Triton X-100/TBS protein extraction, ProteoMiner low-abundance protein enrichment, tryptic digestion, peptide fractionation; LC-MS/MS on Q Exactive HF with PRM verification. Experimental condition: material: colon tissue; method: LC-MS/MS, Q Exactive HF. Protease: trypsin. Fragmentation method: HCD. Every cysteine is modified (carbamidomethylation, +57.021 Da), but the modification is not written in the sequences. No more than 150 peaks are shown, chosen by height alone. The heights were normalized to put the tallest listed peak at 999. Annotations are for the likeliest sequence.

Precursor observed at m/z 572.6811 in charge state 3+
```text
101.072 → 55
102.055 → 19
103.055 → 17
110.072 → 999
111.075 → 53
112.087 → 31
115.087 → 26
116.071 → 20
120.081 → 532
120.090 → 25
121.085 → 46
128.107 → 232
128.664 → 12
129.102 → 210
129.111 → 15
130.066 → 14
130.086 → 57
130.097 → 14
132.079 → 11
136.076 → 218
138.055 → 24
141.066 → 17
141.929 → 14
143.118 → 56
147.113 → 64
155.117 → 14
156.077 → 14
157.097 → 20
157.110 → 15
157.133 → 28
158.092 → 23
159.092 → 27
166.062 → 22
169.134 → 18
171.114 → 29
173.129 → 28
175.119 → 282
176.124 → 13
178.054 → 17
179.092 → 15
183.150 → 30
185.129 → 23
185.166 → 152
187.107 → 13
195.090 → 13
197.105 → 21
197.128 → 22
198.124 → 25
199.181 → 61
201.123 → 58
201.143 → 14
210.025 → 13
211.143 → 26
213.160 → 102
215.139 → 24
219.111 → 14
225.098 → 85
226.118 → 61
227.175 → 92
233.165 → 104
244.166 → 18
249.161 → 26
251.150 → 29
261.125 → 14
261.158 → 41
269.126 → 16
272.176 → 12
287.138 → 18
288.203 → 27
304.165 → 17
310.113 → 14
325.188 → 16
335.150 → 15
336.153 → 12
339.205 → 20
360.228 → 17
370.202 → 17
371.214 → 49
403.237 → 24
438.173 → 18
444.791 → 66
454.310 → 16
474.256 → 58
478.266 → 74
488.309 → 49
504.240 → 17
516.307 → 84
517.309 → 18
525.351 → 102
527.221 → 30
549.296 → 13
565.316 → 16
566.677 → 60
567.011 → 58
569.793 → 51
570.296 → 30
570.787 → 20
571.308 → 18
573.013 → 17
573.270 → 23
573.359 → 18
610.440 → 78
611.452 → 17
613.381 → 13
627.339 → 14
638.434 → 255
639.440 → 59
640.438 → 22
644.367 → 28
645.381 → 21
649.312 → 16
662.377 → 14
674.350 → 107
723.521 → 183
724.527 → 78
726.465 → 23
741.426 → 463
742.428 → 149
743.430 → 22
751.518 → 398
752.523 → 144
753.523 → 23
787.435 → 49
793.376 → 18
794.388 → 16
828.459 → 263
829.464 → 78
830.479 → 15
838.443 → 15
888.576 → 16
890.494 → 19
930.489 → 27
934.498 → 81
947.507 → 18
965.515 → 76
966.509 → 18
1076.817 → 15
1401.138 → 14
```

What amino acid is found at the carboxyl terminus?
That is arginine (R).

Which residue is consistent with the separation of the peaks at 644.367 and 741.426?
A residue mass of 97.053, that of proline (P), matches the observed gap of 97.059.

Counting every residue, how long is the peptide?
A total of 15 residues.

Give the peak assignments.
101.072 -> immonium Q; 102.055 -> immonium E; 110.072 -> immonium H; 111.075 -> immonium H iso1; 112.087 -> immonium R-17; 157.110 -> y1-18; 157.133 -> internal LA-28; 158.092 -> y1-17; 175.119 -> y1; 176.124 -> y1 iso1; 185.129 -> internal LA; 185.166 -> internal LV-28; 197.105 -> internal HS-28; 198.124 -> internal PQ-28; 199.181 -> internal LL-28; 213.160 -> internal LV; 225.098 -> internal HS; 226.118 -> internal PQ; 227.175 -> internal LL; 251.150 -> internal LH; 287.138 -> y2-17; 304.165 -> y2; 339.205 -> internal PQL; 371.214 -> y6(2+); 444.791 -> b8(2+); 454.310 -> b4; 474.256 -> y8-18(2+); 488.309 -> b9(2+); 516.307 -> y4; 517.309 -> y4 iso1; 525.351 -> b5; 566.677 -> precursor-18(3+); 567.011 -> precursor-18(3+) iso1; 610.440 -> a6; 627.339 -> y5-17; 638.434 -> b6; 639.440 -> b6 iso1; 640.438 -> b6 iso2; 644.367 -> y5; 723.521 -> a7; 724.527 -> a7 iso1; 741.426 -> y6; 742.428 -> y6 iso1; 743.430 -> y6 iso2; 751.518 -> b7; 752.523 -> b7 iso1; 753.523 -> b7 iso2; 828.459 -> y7; 829.464 -> y7 iso1; 888.576 -> b8; 947.507 -> y8-18; 965.515 -> y8

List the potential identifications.
1. RLLAALLHSPQLVER - 0.99

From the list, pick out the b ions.
b4, b5, b6, b7, b8 and b9.

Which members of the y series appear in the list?
y1, y2, y4, y5, y6, y7 and y8.

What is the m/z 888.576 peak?
m/z 888.576 corresponds to b8, i.e. the first 8 residues (RLLAALLH), charge 1+.